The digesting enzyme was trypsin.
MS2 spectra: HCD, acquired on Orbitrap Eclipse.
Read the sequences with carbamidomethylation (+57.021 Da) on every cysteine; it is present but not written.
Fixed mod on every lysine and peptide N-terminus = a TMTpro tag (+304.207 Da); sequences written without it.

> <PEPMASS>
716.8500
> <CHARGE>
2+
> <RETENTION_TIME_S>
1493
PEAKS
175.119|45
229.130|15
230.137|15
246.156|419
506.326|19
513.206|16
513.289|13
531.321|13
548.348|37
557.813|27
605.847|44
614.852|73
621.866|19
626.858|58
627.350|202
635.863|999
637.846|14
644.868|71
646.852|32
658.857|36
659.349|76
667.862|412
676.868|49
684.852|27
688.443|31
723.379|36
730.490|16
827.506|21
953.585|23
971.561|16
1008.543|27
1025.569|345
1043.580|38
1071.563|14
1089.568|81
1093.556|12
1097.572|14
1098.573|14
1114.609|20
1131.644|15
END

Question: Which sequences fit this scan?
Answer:
1) SRPLS(+79.97)M(+15.99)DAR (confident)

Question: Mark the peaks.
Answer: y1 = 175.119, y2-NH3 = 229.130, y2 = 246.156, b2-NH3 = 531.321, b2 = 548.348, p-H3PO4++ = 667.862, p-CH4SO++ = 684.852, b5-H3PO4 = 827.506, b7-H3PO4 = 1089.568

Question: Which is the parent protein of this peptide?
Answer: Serine/threonine-protein kinase 10 (Stk10, O55098), residues 412 to 420.

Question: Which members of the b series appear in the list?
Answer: b2.

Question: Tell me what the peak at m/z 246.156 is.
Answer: At m/z 246.156 the ion is y2, which denotes the last 2 residues (AR), charge 1+.

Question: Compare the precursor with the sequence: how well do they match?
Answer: Referenced to the computed m/z of 716.8506, the error is -0.8 ppm.